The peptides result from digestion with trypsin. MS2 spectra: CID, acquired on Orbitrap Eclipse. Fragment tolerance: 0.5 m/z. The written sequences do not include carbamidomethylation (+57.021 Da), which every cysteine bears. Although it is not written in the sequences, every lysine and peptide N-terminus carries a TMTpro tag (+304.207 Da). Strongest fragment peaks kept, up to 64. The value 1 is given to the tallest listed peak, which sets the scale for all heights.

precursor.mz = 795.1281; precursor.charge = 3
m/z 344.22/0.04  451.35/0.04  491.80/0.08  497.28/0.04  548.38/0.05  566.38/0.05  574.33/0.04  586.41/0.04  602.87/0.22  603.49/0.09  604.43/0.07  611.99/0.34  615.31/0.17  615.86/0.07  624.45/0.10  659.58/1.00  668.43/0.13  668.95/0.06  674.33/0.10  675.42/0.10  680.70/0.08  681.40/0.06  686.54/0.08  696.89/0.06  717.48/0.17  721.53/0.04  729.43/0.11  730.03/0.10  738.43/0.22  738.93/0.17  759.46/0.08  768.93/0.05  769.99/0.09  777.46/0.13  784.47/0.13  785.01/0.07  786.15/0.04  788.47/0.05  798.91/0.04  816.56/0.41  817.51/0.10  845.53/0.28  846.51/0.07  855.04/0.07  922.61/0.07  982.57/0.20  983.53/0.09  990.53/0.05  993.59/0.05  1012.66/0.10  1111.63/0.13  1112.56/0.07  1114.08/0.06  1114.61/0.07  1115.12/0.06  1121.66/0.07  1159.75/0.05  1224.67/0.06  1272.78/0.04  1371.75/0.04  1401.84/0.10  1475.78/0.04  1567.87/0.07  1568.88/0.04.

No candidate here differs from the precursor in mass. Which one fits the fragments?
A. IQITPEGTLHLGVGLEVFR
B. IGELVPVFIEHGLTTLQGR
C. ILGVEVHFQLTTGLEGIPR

B

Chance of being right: 99%
Peak annotations: 491.80 -> y9 2+, 574.33 -> y5, 586.41 -> b3-H2O, 675.42 -> y6, 686.54 -> y12 2+, 717.48 -> b4, 769.99 -> b11 2+, 784.47 -> y14 2+, 788.47 -> y7, 816.56 -> b5, 817.51 -> b5 13C, 845.53 -> y8, 846.51 -> y8 13C, 855.04 -> b13 2+, 982.57 -> y9, 1012.66 -> b7 or b16 2+, 1111.63 -> y10, 1112.56 -> y10 13C, 1159.75 -> b8, 1224.67 -> y11, 1272.78 -> b9, 1371.75 -> y12, 1401.84 -> b10, 1567.87 -> y14, 1568.88 -> y14 13C